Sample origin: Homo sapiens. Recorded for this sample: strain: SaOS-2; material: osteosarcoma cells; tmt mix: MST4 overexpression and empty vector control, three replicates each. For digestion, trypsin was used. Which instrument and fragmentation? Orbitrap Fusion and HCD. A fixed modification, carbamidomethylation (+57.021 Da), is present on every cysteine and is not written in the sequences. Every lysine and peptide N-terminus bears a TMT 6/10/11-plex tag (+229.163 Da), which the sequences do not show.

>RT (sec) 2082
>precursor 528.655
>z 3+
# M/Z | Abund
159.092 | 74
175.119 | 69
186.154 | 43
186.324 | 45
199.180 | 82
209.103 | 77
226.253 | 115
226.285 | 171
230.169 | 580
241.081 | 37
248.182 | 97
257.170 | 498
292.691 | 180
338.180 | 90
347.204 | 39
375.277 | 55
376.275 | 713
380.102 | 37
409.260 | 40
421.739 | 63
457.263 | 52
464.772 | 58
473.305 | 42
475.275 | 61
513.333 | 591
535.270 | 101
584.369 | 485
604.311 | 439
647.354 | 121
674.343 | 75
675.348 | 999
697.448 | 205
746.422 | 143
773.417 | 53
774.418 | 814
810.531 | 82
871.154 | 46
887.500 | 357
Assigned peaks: [(376.275, "y1 +K"), (513.333, "y2 +H"), (257.170, "y2^2"), (584.369, "y3 +A"), (292.691, "y3^2"), (697.448, "y4 +I"), (810.531, "y5 +L"), (475.275, "b3 +SGT"), (604.311, "b4 +E"), (675.348, "b5 +A"), (774.418, "b6 +V"), (887.500, "b7 +L"), (457.263, "b3-H2O"), (647.354, "a5"), (746.422, "a6"), (209.103, "internal AH"), (230.169, "cleaved tag")]
Hits:
1) SGTEAVLIAHK 0.99
Mods: only the fixed ones
Elemental formula: C65[13C]8H124N16[15N]2O20
Monoisotopic mass: 1582.9448 Da
Bonds covered: 8 of 10
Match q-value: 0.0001
Observed mass: 1582.943 Da
Residues the ladder does not order: S1-T3